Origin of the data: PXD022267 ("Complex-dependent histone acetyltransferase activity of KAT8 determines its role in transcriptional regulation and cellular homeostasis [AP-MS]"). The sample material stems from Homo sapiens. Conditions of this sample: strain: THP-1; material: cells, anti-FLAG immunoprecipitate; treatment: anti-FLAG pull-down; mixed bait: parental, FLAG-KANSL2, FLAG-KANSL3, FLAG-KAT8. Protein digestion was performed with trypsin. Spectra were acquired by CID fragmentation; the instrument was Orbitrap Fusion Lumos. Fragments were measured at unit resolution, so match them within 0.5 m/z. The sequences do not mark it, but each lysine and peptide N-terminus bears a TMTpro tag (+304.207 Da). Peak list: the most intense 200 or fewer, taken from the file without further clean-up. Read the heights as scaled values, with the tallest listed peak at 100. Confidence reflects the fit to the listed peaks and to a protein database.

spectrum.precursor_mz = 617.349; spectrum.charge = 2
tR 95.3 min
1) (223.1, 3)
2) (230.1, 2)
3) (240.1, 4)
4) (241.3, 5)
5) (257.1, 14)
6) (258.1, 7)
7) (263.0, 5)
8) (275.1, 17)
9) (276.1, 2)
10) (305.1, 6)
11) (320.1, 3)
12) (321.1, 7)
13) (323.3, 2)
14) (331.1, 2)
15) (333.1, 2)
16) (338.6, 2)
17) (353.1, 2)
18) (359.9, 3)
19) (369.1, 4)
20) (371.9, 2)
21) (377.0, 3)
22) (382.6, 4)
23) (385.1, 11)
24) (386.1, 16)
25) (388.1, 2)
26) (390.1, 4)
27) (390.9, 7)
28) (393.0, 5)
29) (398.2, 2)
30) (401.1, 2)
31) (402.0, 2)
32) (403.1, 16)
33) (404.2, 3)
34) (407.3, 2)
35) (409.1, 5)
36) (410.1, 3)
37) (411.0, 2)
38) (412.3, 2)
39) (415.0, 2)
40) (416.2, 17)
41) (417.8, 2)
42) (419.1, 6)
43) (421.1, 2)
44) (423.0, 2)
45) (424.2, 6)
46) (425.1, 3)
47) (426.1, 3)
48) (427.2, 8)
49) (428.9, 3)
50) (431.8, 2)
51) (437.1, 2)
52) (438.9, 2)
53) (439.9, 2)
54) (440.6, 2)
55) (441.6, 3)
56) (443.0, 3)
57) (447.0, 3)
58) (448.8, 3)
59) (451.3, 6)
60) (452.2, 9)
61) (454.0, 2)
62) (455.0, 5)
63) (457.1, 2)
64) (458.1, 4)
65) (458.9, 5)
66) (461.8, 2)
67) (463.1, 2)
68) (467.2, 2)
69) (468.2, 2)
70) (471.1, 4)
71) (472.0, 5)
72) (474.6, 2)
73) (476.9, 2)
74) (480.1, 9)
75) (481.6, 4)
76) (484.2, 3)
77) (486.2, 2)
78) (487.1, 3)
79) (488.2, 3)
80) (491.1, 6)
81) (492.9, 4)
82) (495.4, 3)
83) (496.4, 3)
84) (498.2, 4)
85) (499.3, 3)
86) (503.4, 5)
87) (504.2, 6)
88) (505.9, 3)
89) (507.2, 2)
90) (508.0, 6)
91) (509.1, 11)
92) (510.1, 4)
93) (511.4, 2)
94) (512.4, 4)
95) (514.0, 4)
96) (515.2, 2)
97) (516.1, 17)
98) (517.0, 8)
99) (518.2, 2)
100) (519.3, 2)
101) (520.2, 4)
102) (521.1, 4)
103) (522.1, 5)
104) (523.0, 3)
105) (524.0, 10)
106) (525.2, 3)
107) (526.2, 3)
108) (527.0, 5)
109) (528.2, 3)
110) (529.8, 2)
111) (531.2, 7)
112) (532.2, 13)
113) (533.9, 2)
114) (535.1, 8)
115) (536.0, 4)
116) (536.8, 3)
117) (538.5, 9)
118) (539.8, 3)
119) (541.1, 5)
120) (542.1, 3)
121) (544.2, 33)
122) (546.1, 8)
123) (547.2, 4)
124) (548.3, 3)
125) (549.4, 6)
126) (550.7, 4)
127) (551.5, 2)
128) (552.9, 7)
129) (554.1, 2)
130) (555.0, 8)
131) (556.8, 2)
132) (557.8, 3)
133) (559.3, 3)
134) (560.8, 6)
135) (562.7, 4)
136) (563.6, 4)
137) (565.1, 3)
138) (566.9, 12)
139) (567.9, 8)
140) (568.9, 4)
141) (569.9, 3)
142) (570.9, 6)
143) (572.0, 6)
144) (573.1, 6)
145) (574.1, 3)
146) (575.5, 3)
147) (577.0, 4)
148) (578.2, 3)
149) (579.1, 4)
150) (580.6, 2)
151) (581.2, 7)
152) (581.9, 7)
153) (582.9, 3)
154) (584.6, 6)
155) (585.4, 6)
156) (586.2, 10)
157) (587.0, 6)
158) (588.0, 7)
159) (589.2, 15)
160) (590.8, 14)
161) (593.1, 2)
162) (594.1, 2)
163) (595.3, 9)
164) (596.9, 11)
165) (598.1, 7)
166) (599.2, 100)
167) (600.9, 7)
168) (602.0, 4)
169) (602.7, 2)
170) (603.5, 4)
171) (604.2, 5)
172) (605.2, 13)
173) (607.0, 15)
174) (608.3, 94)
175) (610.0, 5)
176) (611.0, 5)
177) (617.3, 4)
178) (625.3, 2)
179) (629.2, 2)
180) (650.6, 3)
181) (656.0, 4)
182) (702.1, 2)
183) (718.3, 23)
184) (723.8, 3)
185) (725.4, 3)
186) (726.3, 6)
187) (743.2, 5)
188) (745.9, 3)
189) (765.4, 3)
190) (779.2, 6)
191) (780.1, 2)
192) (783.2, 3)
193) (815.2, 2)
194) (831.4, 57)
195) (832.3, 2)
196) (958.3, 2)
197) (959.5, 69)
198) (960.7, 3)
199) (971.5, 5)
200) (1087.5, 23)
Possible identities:
  WNLLQQQ	99%
Formula: C50[13C]7H89N13[15N]2O15
Intensity explained: 29%
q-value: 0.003
Measured neutral mass: 1232.683 Da
Peak identities: y2 (275.1), y3-H2O (385.1), y3-NH3 (386.1), y3 (403.1), y3 isotope (404.2), y4 (516.1), y4 isotope (517.0), b2 (605.2), precursor-H2O²⁺ (608.3), b3 (718.3), b4 (831.4), b4 isotope (832.3), b5 (959.5), b5 isotope (960.7), b6 (1087.5)